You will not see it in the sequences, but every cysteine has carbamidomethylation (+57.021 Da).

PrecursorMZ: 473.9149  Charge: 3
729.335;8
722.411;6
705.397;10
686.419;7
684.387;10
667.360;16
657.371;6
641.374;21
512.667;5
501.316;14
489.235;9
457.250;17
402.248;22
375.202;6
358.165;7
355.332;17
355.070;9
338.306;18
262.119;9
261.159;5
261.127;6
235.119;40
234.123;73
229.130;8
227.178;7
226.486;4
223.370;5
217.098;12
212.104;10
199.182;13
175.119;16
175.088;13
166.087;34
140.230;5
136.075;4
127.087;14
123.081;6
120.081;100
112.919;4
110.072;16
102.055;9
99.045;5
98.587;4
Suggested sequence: M[Oxidation]LEVPEGFVVQR
Posterior probability: 99%
PTMs: oxidation on M1 | Formula: C63H102N16O19S | Theoretical neutral mass: 1418.7228 Da | Error: +0.1 ppm | Matched intensity: 32% | Cleavages seen: 6 of 11 | Neutral mass: 1418.723 Da | Residues the ladder does not order: M1-L2, E3-V4, P5-E6, G7-F8, V10-Q11
Interpreted peaks: [(175.119, "y1"), (402.248, "y3"), (501.316, "y4"), (705.397, "y6"), (261.127, "b2"), (489.235, "b4"), (457.250, "y8-H2O 2+"), (102.055, "E immonium"), (120.081, "F immonium")]

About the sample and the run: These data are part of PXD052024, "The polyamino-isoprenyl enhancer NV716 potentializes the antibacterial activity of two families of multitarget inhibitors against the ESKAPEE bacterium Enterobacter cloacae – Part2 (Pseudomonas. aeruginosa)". The sample under study is from Pseudomonas aeruginosa BWHPSA046. Lysate (1 mg/mL) incubated with CyC32yne 200 µM or DMSO overnight; click reaction with desthiobiotin-PEG3-azide; acetone precipitation; streptavidin enrichment; in-gel trypsin digestion; nanoLC-MS/MS on Q Exactive Plus (HCD). Recorded for this sample: strain: PAO1; material: total cell lysate; extract: streptavidin enrichment of desthiobiotin-clicked proteins. The proteins had been digested by trypsin. Acquisition instrument: Q Exactive Plus. Peaks come from MaxQuant's processed lists, in which most multiply charged fragments are given as 1+.